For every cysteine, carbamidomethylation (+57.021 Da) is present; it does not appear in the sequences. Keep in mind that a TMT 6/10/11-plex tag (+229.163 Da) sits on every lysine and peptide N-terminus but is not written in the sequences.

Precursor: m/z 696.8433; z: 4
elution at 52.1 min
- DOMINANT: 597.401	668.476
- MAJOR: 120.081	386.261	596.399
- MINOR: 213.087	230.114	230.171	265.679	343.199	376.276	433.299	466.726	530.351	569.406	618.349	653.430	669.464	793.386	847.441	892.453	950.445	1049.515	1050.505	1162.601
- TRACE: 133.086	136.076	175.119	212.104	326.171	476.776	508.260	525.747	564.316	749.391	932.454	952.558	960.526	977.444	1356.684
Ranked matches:
#1 DYPLELFMAQCYGNVSDPGK with a sodium ion in place of a proton (+21.982 Da) (unlocalised), toss-up
Peak identities: immonium F 120.081, immonium Y 136.076, tag ion 230.171, y3 2+ 265.679, y1 376.276, y2 433.299, b2 508.260, y3 530.351, b5 847.441, b6 960.526

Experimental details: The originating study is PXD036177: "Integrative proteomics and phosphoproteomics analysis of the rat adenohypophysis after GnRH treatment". Biological source: Rattus norvegicus. Sample details: material: adenohypophysis; multiplexed conditions: negative control and GnRH (gonadorelin) treated. Digestion enzyme: trypsin. Setup: Q Exactive HF, HCD.